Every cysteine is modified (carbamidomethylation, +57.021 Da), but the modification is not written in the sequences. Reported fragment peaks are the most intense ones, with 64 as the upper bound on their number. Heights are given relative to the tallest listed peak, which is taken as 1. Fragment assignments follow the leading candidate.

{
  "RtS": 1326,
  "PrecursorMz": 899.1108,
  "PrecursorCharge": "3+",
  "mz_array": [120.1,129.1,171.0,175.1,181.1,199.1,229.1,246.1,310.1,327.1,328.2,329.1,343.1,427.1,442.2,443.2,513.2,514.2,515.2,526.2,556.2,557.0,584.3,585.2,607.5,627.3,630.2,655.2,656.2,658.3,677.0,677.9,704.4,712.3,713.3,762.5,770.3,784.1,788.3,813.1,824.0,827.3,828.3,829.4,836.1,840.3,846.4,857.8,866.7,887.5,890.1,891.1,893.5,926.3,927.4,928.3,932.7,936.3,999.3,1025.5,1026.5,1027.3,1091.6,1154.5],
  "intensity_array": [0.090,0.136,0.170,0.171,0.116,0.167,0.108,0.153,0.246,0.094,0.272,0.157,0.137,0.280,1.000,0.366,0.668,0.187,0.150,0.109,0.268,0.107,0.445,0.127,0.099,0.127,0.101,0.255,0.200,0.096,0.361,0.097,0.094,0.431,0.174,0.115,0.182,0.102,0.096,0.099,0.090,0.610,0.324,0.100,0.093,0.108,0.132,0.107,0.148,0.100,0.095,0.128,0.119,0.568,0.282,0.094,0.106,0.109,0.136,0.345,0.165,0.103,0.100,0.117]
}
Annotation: y1+ +R at 175.1 | y2+ +A at 246.1 | y4+ +PV at 442.2 | y5+ +A at 513.2 | y6+ +A at 584.3 | y7+ +Q at 712.3 | y9+ +VD at 926.3 | y10+ +V at 1025.5 | y11+ +E at 1154.5 | y13++ +PT at 677.0 | b3+ +KDV at 343.1 | b5+ +NV at 556.2 | b6+ +V at 655.2 | b7+ +N[Deamidated] at 770.3 | b10+ +GGD at 999.3 | y3-H2O+ at 327.1 | a6+ at 627.3 | b4++ or y2-NH3+ at 229.1 | b6++ or y3-NH3+ at 328.2 | y8+ or b8+ at 827.3 | y4+ isotope at 443.2 | y5+ isotope at 514.2 | b5+ isotope at 557.0 | y6+ isotope at 585.2 | y7+ isotope at 713.3 | y9+ isotope at 927.4 | y10+ isotope at 1026.5
Proposed peptide: KDVNVVN[Deamidated]GGDADSAPTEVVDQAAPVAR, good, 90%
Calculated mass: 2694.3097 Da
Matched intensity: 62%
Backbone bonds with an ion: 15 of 26
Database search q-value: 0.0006
From protein: Eukaryotic translation initiation factor 2A (eIF2A, Q9VNX8)
Location: 513-539
Organism: Drosophila melanogaster
Neutral mass: 2694.311 Da

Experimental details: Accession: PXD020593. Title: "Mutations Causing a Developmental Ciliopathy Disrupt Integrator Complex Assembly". The study's record names Drosophila melanogaster and Homo sapiens. For digestion, trypsin was used. Data were collected on Orbitrap Fusion. Fragment masses are of low resolution, good to about 0.5 m/z.